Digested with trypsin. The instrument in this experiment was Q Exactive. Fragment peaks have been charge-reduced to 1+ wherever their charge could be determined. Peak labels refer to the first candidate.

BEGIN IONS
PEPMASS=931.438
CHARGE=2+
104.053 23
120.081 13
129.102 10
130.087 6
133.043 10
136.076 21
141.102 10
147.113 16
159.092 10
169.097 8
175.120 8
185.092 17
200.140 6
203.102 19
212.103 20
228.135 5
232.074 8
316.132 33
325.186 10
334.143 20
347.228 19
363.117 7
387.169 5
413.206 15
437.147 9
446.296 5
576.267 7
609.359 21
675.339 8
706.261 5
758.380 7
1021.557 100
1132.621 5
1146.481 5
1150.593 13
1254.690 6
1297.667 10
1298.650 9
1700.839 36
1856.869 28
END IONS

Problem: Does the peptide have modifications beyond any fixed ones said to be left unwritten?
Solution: Yes: carbamidomethylation on C5.

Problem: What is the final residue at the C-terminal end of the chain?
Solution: K, that is, lysine.

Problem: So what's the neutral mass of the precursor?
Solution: Taking the proton mass 1.00728 off the m/z and then multiplying by 2 gives 1860.861 Da.

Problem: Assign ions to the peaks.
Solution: 147.113 -> y1 | 347.228 -> y3 | 446.296 -> y4 | 609.359 -> y5 | 1021.557 -> y9 | 1150.593 -> y10 | 1297.667 -> y11 | 203.102 -> b2 | 334.143 -> b3 | 129.102 -> y1-H2O | 130.087 -> y1-NH3 | 185.092 -> b2-H2O | 316.132 -> b3-H2O | 387.169 -> b4-H2O | 232.074 -> int. AC(+57.02) | 363.117 -> int. MAC(+57.02) | 413.206 -> int. PSLD | 437.147 -> int. C(+57.02)FE | 576.267 -> int. PSLDY | 675.339 -> int. PSLDYV | 104.053 -> imm M | 120.081 -> imm F | 133.043 -> imm C(cam) | 136.076 -> imm Y

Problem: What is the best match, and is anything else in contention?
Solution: TTMAC(+57.02)FEPSLDYVTVK [99%]

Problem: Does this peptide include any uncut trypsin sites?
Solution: None were missed.